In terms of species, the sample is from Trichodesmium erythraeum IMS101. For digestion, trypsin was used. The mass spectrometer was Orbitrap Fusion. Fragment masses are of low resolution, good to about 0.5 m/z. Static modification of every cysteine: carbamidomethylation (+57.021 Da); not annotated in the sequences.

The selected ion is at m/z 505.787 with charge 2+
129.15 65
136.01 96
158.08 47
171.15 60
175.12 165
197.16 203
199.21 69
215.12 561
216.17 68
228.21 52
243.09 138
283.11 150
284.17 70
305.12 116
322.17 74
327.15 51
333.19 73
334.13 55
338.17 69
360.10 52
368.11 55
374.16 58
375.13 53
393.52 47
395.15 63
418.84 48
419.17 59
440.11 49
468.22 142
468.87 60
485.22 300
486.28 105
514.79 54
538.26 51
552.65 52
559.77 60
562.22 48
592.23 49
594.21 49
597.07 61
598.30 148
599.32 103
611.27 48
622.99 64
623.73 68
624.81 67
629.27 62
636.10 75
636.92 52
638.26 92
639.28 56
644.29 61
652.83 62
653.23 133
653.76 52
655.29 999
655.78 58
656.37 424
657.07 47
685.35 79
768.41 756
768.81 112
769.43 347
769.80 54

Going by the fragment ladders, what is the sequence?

Taking the precursor at m/z 505.787 with its charge of 2+, we get a neutral mass of 1009.559 Da.

Here is the y series, read from the C-terminus and starting from water plus a proton (19.018):
y1 175.12: +156.10 = R
y2 322.17: +147.05 = F
y3 485.22: +163.05 = Y
y4 598.30: +113.08 = L/I
y5 655.29: +56.99 = G
y6 768.41: +113.12 = L/I
Remaining mass between the last y ion and MH+: 242.16 = a gap consistent with E + L/I, or K/Q + N

Result: <gap 242.16>LGLYFR, incomplete where a mass is shown. Any L could be I.

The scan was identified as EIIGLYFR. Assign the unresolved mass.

Gap 242.16 -> EI (242.127)
The whole peptide comes to 1009.560 Da, against 1009.559 measured.

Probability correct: 99%
Ion assignments: 136.01: Y immonium | 158.08: y1-NH3 | 175.12: y1 | 215.12: a2 | 243.09: b2 | 305.12: y2-NH3 | 322.17: y2 | 338.17: b3-H2O | 395.15: b4-H2O | 468.22: y3-NH3 | 485.22: y3 | 486.28: y3 isotope | 598.30: y4 | 638.26: y5-NH3 | 655.29: y5 | 768.41: y6